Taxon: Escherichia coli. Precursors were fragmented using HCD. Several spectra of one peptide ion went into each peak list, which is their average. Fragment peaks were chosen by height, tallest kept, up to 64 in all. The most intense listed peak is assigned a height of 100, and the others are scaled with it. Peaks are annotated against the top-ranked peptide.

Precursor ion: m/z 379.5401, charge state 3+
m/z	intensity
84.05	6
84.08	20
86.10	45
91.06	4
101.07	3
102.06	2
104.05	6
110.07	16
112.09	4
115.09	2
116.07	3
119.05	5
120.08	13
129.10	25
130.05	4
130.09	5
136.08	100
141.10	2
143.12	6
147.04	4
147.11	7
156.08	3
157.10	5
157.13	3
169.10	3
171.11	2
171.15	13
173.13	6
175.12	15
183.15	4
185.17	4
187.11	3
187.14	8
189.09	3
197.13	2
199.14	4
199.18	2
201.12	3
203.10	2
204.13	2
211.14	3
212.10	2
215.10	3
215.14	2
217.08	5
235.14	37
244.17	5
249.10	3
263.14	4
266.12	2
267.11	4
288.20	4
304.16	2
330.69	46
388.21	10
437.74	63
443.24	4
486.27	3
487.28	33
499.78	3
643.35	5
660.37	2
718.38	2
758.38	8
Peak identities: 84.05 imm E-H2O, 86.10 imm L/I, 102.06 imm E, 112.09 imm R-NH3, 136.08 imm Y, 171.15 internal VV-CO, 173.13 internal SL-CO, 175.12 y_1, 187.11 internal VD-CO, 199.14 internal VV, 201.12 internal SL, 215.10 internal VD, 235.14 a_2, 263.14 b_2, 304.16 y_2, 330.69 y_5²⁺, 388.21 y_6²⁺, 437.74 y_7²⁺, 443.24 y_3-NH3, 486.27 internal SLRE, 487.28 y_8²⁺, 643.35 y_5-NH3, 660.37 y_5, 758.38 y_6-NH3
First choice: YVVDSLRER
Confidence: 99%
Molecular formula: C49H81N15O16
Theoretical neutral mass: 1135.5986 Da
Share of listed intensity explained: 67%
Protein match: 4-hydroxy-3-methylbut-2-enyl diphosphate reductase (ispH, P62623)
Position in protein: 44-52
Species: Escherichia coli